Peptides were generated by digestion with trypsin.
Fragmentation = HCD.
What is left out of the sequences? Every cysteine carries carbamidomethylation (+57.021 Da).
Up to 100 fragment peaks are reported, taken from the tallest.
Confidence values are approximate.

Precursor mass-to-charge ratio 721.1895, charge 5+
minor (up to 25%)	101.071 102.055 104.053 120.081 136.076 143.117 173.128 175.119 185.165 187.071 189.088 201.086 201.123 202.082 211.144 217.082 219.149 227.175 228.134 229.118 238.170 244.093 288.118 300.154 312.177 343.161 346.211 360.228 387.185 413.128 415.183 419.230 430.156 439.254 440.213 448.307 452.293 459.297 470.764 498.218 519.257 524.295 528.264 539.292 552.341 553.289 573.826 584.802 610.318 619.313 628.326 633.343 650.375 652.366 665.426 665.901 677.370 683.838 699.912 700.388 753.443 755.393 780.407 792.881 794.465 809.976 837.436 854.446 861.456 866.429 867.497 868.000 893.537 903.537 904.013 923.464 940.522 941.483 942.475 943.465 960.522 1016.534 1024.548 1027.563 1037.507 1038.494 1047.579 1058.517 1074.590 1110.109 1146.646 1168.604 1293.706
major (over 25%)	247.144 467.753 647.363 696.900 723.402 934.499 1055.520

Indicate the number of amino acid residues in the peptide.
A total of 32 residues.

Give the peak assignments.
175.119 y1
312.177 y2
700.388 y5
837.436 y6
419.230 y6²⁺
934.499 y7
467.753 y7²⁺
1047.579 y8
524.295 y8²⁺
1146.646 y9
573.826 y9²⁺
1293.706 y10
647.363 y10²⁺
696.900 y11²⁺
753.443 y12²⁺
809.976 y13²⁺
867.497 y14²⁺
960.522 y16²⁺
1024.548 y17²⁺
211.144 b2
553.289 b5
652.366 b6
723.402 b7
854.446 b8
941.483 b9
1055.520 b10
1168.604 b11
923.464 b9-H2O
1037.507 b10-H2O
1038.494 b10-NH3
173.128 LS-CO internal
187.071 DA internal
189.088 SE-CO internal
201.086 EA internal
201.123 LS internal
202.082 SN internal
217.082 SE internal
219.149 VF-CO internal
227.175 LL internal
228.134 NL internal
229.118 DL internal
244.093 EN internal
247.144 VF internal
288.118 SEA internal
300.154 EAV internal
343.161 ENV internal
346.211 VFV internal
360.228 LVF internal
387.185 SEAV internal
415.183 DADL internal
430.156 QDAD internal
440.213 PENV internal
459.297 LVFV internal
610.318 PENVVA internal
101.071 Imm-Q
102.055 Imm-E
104.053 Imm-M
120.081 Imm-F

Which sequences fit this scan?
{"LPENVVAMSNLSEAVQDADLLVFVIPHQFIHR": "90%"}

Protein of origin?
Glycerol-3-phosphate dehydrogenase 1-like protein (GPD1L, Q8N335), residues 71 to 102.

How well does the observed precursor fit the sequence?
Theoretical m/z = 721.1825, thus error = +9.7 ppm.

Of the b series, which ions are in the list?
b2, b5, b6, b7, b8, b9, b10 and b11.

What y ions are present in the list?
y1, y2, y5, y6, y7, y8, y9, y10, y11, y12, y13, y14, y16 and y17.